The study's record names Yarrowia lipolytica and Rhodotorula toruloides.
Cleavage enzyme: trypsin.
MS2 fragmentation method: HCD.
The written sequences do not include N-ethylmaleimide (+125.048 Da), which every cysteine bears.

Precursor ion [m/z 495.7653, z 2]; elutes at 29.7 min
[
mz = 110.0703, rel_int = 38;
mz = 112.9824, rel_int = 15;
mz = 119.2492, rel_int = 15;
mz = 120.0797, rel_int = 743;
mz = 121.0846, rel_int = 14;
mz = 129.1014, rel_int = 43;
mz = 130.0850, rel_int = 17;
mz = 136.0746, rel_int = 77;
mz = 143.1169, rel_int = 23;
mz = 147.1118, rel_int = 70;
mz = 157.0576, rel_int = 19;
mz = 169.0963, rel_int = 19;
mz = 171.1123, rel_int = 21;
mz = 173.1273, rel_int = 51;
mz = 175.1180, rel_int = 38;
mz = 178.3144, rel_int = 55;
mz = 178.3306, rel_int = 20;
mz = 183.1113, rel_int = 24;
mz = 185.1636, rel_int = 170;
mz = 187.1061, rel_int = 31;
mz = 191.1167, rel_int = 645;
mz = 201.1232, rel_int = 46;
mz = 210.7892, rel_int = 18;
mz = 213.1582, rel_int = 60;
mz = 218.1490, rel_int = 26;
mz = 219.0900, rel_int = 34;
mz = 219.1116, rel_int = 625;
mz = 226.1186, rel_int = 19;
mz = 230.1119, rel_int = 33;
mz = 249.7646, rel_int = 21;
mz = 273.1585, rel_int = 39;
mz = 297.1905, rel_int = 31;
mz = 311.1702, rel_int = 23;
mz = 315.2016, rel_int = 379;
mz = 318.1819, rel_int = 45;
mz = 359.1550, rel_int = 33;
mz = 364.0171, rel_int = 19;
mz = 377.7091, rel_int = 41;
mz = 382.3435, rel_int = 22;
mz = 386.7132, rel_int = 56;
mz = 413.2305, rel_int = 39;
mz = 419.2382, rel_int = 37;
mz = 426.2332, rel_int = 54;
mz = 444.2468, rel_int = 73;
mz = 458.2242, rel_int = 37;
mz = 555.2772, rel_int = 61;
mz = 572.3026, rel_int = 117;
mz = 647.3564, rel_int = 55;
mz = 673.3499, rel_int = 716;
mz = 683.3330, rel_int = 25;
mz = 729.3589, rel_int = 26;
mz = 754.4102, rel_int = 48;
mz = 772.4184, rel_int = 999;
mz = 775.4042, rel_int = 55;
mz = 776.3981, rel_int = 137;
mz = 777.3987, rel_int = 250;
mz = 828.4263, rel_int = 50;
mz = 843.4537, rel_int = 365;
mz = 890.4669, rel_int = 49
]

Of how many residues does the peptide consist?
Number of residues: 9.

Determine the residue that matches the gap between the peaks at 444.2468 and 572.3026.
They sit 128.0558 apart, and that matches glutamine (Q) (residue mass 128.0586).

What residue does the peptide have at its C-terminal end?
K (lysine).

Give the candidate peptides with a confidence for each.
FAVTQEPAK (near certain, 99%)

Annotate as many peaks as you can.
y1 (147.11), y2 (218.15), y3 (315.20), y4 (444.25), y5 (572.30), y6 (673.35), y7 (772.42), y7^2 (386.71), y8 (843.45), b2 (219.11), b3 (318.18), y1-H2O (129.10), y1-NH3 (130.09), y2-NH3 (201.12), y3-H2O (297.19), y4-H2O (426.23), y5-NH3 (555.28), y7-H2O (754.41), y7-H2O^2 (377.71), y8-H2O^2 (413.23), a2 (191.12), int AV-CO (143.12), int PA (169.10), int AV (171.11), int TQ (230.11), int TQE (359.16), int VTQE (458.22), Imm-F (120.08), Imm-F 13C (121.08)

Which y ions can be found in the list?
y1, y2, y3, y4, y5, y6, y7 and y8.

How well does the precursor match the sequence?
The m/z should be 495.7664 in theory, so the error is -2.2 ppm.